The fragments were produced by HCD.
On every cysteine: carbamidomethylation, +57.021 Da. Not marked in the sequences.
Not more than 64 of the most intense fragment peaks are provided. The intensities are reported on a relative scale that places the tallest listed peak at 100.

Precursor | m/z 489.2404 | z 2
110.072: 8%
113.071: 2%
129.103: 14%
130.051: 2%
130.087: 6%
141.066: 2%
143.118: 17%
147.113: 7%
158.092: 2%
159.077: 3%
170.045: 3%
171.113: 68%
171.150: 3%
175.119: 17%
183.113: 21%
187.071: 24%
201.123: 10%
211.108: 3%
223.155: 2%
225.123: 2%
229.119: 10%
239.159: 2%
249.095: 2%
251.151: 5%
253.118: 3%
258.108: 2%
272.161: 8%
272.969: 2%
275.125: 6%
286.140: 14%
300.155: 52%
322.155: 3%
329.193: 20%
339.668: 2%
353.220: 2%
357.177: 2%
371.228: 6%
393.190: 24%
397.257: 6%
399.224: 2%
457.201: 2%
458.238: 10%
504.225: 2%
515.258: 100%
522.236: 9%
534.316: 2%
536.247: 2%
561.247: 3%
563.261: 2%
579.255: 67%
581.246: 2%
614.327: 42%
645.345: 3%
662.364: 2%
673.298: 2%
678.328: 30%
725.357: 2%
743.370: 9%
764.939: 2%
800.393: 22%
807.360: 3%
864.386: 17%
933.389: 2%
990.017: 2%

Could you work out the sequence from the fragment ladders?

The precursor has m/z 489.2404 and charge 2+, which gives a neutral mass of 976.466 Da.

y series, read from the C-terminus, starting from water plus a proton (19.018):
y1 175.119: +156.101 = R
y2 322.155: +147.036 = M(+15.99)
y3 393.190: +71.035 = A
y4 522.236: +129.046 = E
y5 579.255: +57.019 = G
y6 678.328: +99.073 = V
y7 807.360: +129.032 = E
y8 864.386: +57.026 = G
Going from the last y ion to the whole peptide (MH+): 113.09 = L/I

b ladder as read from the N-terminus, with a proton (1.007) as the base:
b2 171.113: +170.106 = maybe A + V, or G + L/I; order not shown
b3 300.155: +129.042 = E
b4 399.224: +99.069 = V

Match = LGEVGEAM(ox)R, mass (calc.) = 976.465 Da. The steps do not tell L from I, so the letters chosen there are not shown by the ladders.

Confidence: 99%
Assigned peaks:
- a2, 143.12
- y1-NH3, 158.09
- int(GE-CO), 159.08
- b2, 171.11
- y1, 175.12
- int(GE), 187.07
- int(EV-CO), 201.12
- int(EV-H2O), 211.11
- int(EV), 229.12
- int(GEA), 258.11
- a3, 272.16
- int(GEV), 286.14
- b3, 300.16
- y2, 322.16
- y3-CH4SO, 329.19
- y6(2+), 339.67
- int(VGEA), 357.18
- a4, 371.23
- y3, 393.19
- b4, 399.22
- y4-CH4SO, 458.24
- y4-H2O, 504.23
- y5-CH4SO, 515.26
- y4, 522.24
- y5-H2O, 561.25
- y5, 579.26
- y6-CH4SO, 614.33
- y6, 678.33
- y7-CH4SO, 743.37
- y8-CH4SO, 800.39
- y7, 807.36
- y8, 864.39